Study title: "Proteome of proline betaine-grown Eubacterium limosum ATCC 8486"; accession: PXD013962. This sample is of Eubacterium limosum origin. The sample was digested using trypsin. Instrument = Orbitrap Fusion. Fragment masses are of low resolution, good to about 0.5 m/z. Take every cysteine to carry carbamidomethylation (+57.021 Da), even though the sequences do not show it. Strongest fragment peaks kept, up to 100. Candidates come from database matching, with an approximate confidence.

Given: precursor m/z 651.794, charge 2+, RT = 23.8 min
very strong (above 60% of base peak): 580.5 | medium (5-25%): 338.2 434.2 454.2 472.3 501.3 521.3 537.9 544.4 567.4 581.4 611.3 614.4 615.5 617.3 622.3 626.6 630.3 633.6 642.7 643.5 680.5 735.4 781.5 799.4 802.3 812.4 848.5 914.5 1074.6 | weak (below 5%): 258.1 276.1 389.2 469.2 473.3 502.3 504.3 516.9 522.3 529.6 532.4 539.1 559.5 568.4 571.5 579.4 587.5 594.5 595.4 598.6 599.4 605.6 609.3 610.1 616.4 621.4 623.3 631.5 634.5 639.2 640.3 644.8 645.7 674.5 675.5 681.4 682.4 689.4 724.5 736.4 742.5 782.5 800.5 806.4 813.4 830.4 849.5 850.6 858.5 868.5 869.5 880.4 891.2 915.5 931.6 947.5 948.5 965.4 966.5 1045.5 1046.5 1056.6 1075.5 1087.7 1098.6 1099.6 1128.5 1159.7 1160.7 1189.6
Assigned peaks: 338.2 y2 +YR, 501.3 y3 +Y, 614.4 y4 +L, 799.4 y6 +GQ, 914.5 y7 +D, 1074.6 y8 +C, 537.9 y8^2, 1189.6 y9 +N(+0.98), 389.2 b3 +IN(+0.98)C, 504.3 b4 +D, 689.4 b6 +GQ, 802.3 b7 +L, 965.4 b8 +Y, 1128.5 b9 +Y, 948.5 b8-NH3, 642.7 prec-H2O^2, 502.3 y3+i, 800.5 y6+i, 915.5 y7+i, 966.5 b8+i, 1075.5 y8+i
Proposed peptides:
1) IN(+0.98)CDGQLYYR | 98%
Modifications: deamidation on N2
Explained intensity: 25%
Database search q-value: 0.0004
Protein's organism: Eubacterium limosum
Order not fixed by the main ion series: G5-Q6